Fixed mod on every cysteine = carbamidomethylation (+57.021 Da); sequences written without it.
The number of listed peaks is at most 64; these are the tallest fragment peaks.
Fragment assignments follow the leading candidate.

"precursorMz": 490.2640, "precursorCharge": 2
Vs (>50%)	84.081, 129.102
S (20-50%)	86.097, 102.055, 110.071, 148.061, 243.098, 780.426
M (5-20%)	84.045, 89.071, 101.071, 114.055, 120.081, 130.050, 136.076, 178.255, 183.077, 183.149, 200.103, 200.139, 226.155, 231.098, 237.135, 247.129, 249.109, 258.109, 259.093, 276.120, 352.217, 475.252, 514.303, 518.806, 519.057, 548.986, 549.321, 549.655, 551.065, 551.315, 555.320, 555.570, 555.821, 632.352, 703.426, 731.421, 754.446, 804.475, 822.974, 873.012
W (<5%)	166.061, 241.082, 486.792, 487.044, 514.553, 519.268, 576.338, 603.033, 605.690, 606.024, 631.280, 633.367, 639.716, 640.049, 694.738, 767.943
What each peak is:
* 84.05 = imm(E-H2O)
* 86.10 = imm(L/I)
* 101.07 = imm(Q)
* 102.06 = imm(E)
* 130.05 = y1-H2O
* 136.08 = imm(Y)
* 148.06 = y1
* 183.08 = b2-NH3
* 200.10 = b2
* 231.10 = y2-H2O
* 249.11 = y2
* 519.27 = b4
* 632.35 = b5
* 703.43 = a6
* 731.42 = b6
* 780.43 = y6
Possible sequences:
- AQYRLVTE - almost certain
Chemical formula: C43H70N12O14 | Calculated mass: 978.5134 Da | Backbone bonds with an ion: 5 of 7 | Protein match: Probable ATP-dependent RNA helicase DDX10 (DDX10, Q13206) | Protein positions: 87-94 | Observed mass: 978.513 Da

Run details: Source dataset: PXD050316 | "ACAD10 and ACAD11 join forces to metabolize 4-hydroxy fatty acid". Source species: Homo sapiens. Sample details: material: cell lysate affinity pull-down; extract: anti-HA pull-down. Digestion was done with Glu-C. Spectra were recorded on Orbitrap Fusion Lumos using HCD fragmentation.